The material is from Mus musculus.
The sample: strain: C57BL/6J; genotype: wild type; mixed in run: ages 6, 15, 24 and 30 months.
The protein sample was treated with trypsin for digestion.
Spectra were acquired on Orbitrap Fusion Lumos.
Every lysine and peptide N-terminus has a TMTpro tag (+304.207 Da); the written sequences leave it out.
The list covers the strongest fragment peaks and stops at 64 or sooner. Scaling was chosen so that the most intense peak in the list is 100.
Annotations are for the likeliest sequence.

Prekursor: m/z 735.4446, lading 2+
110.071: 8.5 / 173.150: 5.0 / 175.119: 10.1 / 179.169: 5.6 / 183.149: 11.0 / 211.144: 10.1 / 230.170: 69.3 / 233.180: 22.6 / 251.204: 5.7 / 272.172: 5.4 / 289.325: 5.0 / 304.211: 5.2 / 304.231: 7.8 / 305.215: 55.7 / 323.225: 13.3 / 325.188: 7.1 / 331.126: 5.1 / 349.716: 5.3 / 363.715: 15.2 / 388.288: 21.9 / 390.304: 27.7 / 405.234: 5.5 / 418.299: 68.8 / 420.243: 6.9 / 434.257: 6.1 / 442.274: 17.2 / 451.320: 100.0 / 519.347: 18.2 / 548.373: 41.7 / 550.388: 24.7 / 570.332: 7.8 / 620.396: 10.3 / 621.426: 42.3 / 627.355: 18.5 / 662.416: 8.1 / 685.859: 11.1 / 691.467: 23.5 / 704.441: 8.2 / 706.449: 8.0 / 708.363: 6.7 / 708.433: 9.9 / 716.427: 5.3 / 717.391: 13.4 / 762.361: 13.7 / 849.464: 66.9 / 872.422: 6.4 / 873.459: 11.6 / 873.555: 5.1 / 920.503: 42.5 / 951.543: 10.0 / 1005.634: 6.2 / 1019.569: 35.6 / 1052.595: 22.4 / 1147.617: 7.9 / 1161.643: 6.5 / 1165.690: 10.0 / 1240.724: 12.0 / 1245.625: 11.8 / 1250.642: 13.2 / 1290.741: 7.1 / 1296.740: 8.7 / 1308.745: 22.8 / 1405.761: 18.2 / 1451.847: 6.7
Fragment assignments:
451.320 y1 +K
550.388 y2 +V
621.426 y3 +A
951.543 y6 +TND
1052.595 y7 +T
418.299 b1 +L
519.347 b2 +T
620.396 b3 +T
849.464 b5 +ND
920.503 b6 +A
1019.569 b7 +V
716.427 b4-H2O
390.304 a1
331.126 internal-TND
305.215 whole tag
Plausible peptides: {"LTTNDAVK": "99%"}
Mods: only the fixed ones | Elemental formula: C52[13C]14H114N12[15N]4O20 | Calculated monoisotopic mass: 1468.8746 Da | Precursor mass error: +0.0 ppm | Share of listed intensity explained: 47% | Species: Mus musculus